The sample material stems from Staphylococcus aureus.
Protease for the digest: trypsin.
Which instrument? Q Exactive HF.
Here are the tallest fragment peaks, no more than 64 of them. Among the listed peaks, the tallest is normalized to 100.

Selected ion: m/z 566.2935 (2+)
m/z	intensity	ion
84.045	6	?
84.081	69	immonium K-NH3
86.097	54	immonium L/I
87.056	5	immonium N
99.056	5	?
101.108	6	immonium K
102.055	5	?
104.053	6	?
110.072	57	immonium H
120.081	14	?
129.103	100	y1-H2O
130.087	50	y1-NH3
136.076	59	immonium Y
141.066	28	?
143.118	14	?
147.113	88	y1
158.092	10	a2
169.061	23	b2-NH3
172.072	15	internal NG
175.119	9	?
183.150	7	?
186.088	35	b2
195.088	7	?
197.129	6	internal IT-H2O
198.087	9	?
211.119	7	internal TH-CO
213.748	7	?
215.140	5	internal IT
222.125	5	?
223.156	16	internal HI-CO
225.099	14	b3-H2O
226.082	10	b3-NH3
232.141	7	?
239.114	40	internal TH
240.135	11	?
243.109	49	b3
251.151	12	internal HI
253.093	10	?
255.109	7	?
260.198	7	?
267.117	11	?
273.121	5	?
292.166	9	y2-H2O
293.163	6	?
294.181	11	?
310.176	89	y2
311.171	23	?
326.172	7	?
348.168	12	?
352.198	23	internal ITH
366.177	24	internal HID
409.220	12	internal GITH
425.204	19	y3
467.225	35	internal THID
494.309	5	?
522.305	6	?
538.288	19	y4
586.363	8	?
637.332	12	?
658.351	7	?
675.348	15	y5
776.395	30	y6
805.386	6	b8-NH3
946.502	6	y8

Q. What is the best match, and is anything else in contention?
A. ANGITHIDYK
Chance of being right: 0.99
Competing matches: none close